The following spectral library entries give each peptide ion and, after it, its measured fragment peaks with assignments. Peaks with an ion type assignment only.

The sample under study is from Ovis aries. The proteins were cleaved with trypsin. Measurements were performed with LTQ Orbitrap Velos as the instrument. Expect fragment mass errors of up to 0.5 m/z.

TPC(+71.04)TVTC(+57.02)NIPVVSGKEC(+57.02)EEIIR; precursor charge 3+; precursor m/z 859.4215
	(456.39 | 13) [b4-H2O]
	(530.51 | 18) [y4]
	(555.41 | 15) [b5-H2O]
	(573.44 | 10) [b5]
	(611.23 | 13) [y10²⁺]
	(656.45 | 13) [b6-H2O]
	(660.77 | 16) [y11²⁺]
	(758.69 | 58) [y13²⁺]
	(819.48 | 31) [y6]
	(820.56 | 11) [y6 isotope]
	(948.59 | 87) [y7 or b8]
	(952.34 | 15) [y16²⁺]
	(1002.86 | 100) [y17²⁺]
	(1052.11 | 23) [y18²⁺]
	(1061.68 | 47) [b9]
	(1062.84 | 16) [b9 isotope]
	(1076.73 | 11) [y8]
	(1102.90 | 58) [y19²⁺]
	(1115.82 | 16) [y9-H2O]
	(1133.82 | 40) [y9]
	(1134.72 | 15) [y9 isotope]
	(1189.72 | 10) [y20²⁺]
	(1220.73 | 52) [y10]
	(1221.81 | 42) [y10 isotope]
	(1257.83 | 12) [b11]
	(1319.93 | 26) [y11]
	(1320.95 | 13) [y11 isotope]
	(1516.04 | 56) [y13]
	(1517.06 | 41) [y13 isotope]
Assignment confidence: probable, 85%